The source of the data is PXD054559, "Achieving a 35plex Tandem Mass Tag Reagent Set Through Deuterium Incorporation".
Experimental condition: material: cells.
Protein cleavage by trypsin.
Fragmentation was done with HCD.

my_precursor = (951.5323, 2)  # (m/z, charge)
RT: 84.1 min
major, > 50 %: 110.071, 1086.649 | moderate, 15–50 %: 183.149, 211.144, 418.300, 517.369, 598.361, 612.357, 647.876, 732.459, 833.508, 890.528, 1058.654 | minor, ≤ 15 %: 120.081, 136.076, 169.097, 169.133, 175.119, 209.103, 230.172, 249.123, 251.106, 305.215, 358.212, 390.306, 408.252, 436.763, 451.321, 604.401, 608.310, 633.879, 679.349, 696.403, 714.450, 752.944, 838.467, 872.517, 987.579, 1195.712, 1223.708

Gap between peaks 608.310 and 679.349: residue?
Gap: 71.039 | Match: alanine (A) | Residue mass: 71.037

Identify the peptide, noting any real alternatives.
[TMTpro]-LVSQTGPVHAPIFTM 99%

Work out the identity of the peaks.
110.071 Imm-H, 1086.649 b8, 890.528 b6, 612.357 b9++, 647.876 b10++, 418.300 b1, 517.369 b2, 1058.654 a8, 211.144 internal PI, 833.508 b5, 732.459 b4, 183.149 internal PI-CO, 1223.708 b9, 608.310 y5, 249.123 internal FT, 604.401 b3, 120.081 Imm-F, 209.103 internal HA, 358.212 internal PIF, 305.215 intact tag, 1195.712 a9, 390.306 a1, 987.579 b7, 251.106 y2, 169.097 internal AP, 679.349 y6, 872.517 b6-H2O, 696.403 b11++, 752.944 b12++, 714.450 b4-H2O

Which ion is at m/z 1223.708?
m/z 1223.708 corresponds to b9, i.e. the first 9 residues (LVSQTGPVH), charge 1+.

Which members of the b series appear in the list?
b1, b2, b3, b4, b5, b6, b7, b8, b9, b10, b11 and b12.